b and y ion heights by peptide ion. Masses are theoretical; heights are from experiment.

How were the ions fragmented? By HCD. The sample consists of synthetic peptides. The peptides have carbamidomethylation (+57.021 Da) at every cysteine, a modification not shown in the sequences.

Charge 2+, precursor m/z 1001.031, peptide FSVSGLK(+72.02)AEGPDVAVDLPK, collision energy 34
peak 147.11 391 "y1"
peak 235.11 220 "b2"
peak 244.17 1000 "y2"
peak 357.25 227 "y3"
peak 472.28 466 "y4"
peak 571.34 222 "y5"
peak 573.30 126 "b11 2+"
peak 642.38 254 "y6"
peak 741.45 172 "y7"
peak 953.53 277 "y9"
peak 1010.55 787 "y10"
peak 1139.59 526 "y11"
peak 1210.63 854 "y12"
peak 1410.75 402 "y13"
peak 1430.72 124 "b14"
peak 1667.89 112 "y16"

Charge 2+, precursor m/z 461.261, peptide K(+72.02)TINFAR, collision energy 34
peak 175.12 332 "y1"
peak 246.16 93 "y2"
peak 302.17 143 "b2"
peak 393.22 154 "y3"
peak 415.26 37 "b3"
peak 507.27 452 "y4"
peak 620.35 1000 "y5"
peak 721.40 928 "y6"

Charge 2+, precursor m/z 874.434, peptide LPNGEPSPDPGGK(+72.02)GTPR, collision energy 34
peak 175.12 40 "y1"
peak 211.14 51 "b2"
peak 272.17 38 "y2"
peak 325.19 30 "b3"
peak 373.22 7 "y3"
peak 382.21 61 "b4"
peak 421.23 54 "y8 2+"
peak 430.24 24 "y4"
peak 478.74 9 "y9 2+"
peak 511.25 180 "b5"
peak 527.27 56 "y10 2+"
peak 570.79 17 "y11 2+"
peak 619.31 62 "y12 2+"
peak 630.36 12 "y5"
peak 687.38 14 "y6"
peak 695.34 11 "b7"
peak 744.40 17 "y7"
peak 817.89 46 "y16 2+"
peak 841.45 1000 "y8"
peak 907.42 50 "b9"
peak 956.48 25 "y9"
peak 1053.53 153 "y10"
peak 1140.56 41 "y11"
peak 1237.62 652 "y12"
peak 1366.66 22 "y13"
peak 1423.68 66 "y14"
peak 1537.72 53 "y15"

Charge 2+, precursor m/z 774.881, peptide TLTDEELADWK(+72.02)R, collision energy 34
peak 175.12 528 "y1"
peak 215.14 648 "b2"
peak 316.19 77 "b3"
peak 375.24 140 "y2"
peak 560.26 57 "b5"
peak 561.31 698 "y3"
peak 676.34 486 "y4"
peak 747.38 842 "y5"
peak 860.46 807 "y6"
peak 989.51 475 "y7"
peak 1118.55 447 "y8"
peak 1233.57 462 "y9"
peak 1334.62 1000 "y10"

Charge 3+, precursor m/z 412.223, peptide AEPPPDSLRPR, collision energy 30
peak 175.12 30 "y1"
peak 201.09 130 "b2"
peak 272.17 30 "y2"
peak 314.70 120 "y5 2+"
peak 372.21 30 "y6 2+"
peak 420.74 440 "y7 2+"
peak 469.26 1000 "y8 2+"
peak 517.79 380 "y9 2+"
peak 628.39 40 "y5"
peak 743.42 20 "y6"
peak 840.47 110 "y7"
peak 937.52 20 "y8"

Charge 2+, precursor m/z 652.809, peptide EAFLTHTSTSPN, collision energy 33
peak 133.06 170 "y1"
peak 201.09 90 "b2"
peak 230.11 1000 "y2"
peak 317.15 80 "y3"
peak 348.16 40 "b3"
peak 699.35 40 "b6"
peak 800.39 70 "b7"
peak 844.38 30 "y8"
peak 957.46 20 "y9"
peak 988.47 20 "b9"
peak 1075.51 30 "b10"

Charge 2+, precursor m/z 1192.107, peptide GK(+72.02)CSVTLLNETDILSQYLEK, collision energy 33
peak 147.11 276 "y1"
peak 258.14 1000 "b2"
peak 276.16 201 "y2"
peak 389.24 252 "y3"
peak 552.30 429 "y4"
peak 767.39 706 "y6"
peak 880.48 512 "y7"
peak 1209.64 371 "y10"
peak 1452.72 394 "y12"
peak 1565.81 348 "y13"
peak 1678.89 205 "y14"
peak 1779.94 362 "y15"